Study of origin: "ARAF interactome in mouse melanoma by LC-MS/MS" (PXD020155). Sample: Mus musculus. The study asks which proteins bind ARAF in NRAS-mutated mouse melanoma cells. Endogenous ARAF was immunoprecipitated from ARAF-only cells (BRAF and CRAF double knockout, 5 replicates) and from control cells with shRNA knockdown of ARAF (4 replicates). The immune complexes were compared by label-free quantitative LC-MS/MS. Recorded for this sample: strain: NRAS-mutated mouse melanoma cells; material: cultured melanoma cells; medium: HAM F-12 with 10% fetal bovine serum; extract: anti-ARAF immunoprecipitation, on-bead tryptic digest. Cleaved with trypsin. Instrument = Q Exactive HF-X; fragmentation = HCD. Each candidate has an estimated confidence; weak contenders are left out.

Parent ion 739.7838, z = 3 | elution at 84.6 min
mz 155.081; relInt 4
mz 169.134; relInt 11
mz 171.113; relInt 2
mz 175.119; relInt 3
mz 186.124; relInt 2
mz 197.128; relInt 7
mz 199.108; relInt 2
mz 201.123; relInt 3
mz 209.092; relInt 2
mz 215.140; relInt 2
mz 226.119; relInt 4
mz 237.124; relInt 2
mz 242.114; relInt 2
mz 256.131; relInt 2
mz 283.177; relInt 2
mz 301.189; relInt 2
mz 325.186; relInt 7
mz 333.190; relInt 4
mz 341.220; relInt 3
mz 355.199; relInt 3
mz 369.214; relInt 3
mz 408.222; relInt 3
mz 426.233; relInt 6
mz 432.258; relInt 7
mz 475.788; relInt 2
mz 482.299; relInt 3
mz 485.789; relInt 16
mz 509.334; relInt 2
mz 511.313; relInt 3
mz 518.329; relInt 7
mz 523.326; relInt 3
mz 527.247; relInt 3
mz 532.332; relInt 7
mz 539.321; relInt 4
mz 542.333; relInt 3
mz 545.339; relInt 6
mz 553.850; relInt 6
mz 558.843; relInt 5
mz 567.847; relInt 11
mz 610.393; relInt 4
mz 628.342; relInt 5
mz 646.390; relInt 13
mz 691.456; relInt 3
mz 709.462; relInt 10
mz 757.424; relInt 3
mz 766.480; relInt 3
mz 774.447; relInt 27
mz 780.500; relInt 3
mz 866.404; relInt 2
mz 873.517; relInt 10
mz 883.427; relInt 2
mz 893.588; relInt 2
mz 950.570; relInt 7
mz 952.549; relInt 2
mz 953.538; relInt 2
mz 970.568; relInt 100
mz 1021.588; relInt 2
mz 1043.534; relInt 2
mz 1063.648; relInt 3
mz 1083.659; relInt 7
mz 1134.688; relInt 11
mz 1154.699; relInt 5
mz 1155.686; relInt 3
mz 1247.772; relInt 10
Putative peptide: TPGLLKVPGSIALPVQTLVSAR
Certainty: almost certain
Mods: none | Formula: C101H177N27O28 | Theoretical neutral mass: 2216.3256 Da | Precursor mass error: +1.8 ppm | Share of listed intensity explained: 85% | Bond coverage: 17 of 21 | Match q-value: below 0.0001 | Taxon: Mus musculus | Observed mass: 2216.330 Da
Fragment annotation:
| m/z | ion |
|---|---|
| 155.081 | int PG |
| 169.134 | int VP-28 |
| 171.113 | a2 |
| 175.119 | y1 |
| 197.128 | int VP |
| 199.108 | b2 |
| 201.123 | int SI |
| 215.140 | int TL |
| 242.114 | int PGS |
| 256.131 | b3 |
| 325.186 | int PVQ |
| 333.190 | y3 |
| 341.220 | a4 |
| 355.199 | int PGSI |
| 369.214 | b4 |
| 426.233 | int PVQT |
| 432.258 | y4 |
| 475.788 | b10^2+ |
| 482.299 | b5 |
| 485.789 | y9^2+ |
| 523.326 | b11-18^2+ |
| 532.332 | b11^2+ |
| 539.321 | int PVQTL |
| 542.333 | y10^2+ |
| 545.339 | y5 |
| 558.843 | b12-18^2+ |
| 567.847 | b12^2+ |
| 610.393 | b6 |
| 646.390 | y6 |
| 691.456 | b7-18 |
| 709.462 | b7 |
| 757.424 | y7-17 |
| 774.447 | y7 |
| 873.517 | y8 |
| 950.570 | b10 |
| 952.549 | y9-18 |
| 953.538 | y9-17 |
| 970.568 | y9 |
| 1063.648 | b11 |
| 1083.659 | y10 |
| 1134.688 | b12 |
| 1154.699 | y11 |
| 1247.772 | b13 |